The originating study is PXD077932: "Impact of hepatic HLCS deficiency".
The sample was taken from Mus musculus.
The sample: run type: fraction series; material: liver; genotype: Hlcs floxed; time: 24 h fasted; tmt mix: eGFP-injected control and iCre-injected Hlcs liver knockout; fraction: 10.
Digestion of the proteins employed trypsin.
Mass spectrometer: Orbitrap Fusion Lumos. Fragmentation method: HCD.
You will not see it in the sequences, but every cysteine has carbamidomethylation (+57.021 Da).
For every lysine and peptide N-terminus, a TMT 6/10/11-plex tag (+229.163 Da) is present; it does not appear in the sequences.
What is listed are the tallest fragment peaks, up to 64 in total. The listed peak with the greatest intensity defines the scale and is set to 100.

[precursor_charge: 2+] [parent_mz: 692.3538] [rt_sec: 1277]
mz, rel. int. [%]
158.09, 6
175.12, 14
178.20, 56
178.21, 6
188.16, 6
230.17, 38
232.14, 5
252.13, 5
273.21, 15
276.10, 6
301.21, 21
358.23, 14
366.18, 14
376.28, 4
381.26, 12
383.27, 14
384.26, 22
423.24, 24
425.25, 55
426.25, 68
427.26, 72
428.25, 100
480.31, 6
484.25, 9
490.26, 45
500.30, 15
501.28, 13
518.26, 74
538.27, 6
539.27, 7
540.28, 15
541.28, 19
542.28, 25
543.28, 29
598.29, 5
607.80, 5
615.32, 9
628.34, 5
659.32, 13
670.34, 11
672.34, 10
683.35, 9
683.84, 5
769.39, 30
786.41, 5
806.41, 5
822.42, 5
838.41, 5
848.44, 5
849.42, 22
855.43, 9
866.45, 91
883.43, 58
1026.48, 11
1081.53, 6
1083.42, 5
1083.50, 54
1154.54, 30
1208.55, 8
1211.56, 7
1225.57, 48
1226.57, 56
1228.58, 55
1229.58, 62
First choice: AGCPPGNPTAGR
Certainty: 0.99
PTMs: only the fixed ones
Elemental formula: C54[13C]4H95N18[15N]O18S
Calculated mass: 1382.6928 Da
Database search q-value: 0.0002
Organism: Mus musculus
Order not fixed by the main ion series: P8-T9
Annotated peaks:
| m/z | ion |
|---|---|
| 158.09 | y1-17 |
| 175.12 | y1 |
| 230.17 | tag ion |
| 232.14 | y2 |
| 252.13 | int(PPG) |
| 273.21 | a1 |
| 301.21 | b1 |
| 358.23 | b2 |
| 366.18 | int(PPGN) |
| 484.25 | y5-17 |
| 490.26 | a3 |
| 501.28 | y5 |
| 518.26 | b3 |
| 598.29 | y6-17 |
| 615.32 | b4 |
| 672.34 | y7 |
| 683.35 | precursor-18(2+) |
| 683.84 | precursor-17(2+) |
| 769.39 | b6 |
| 848.44 | y9-18 |
| 849.42 | y9-17 |
| 855.43 | a7 |
| 866.45 | y9 |
| 883.43 | b7 |
| 1026.48 | y10 |
| 1081.53 | b9 |
| 1083.50 | y11 |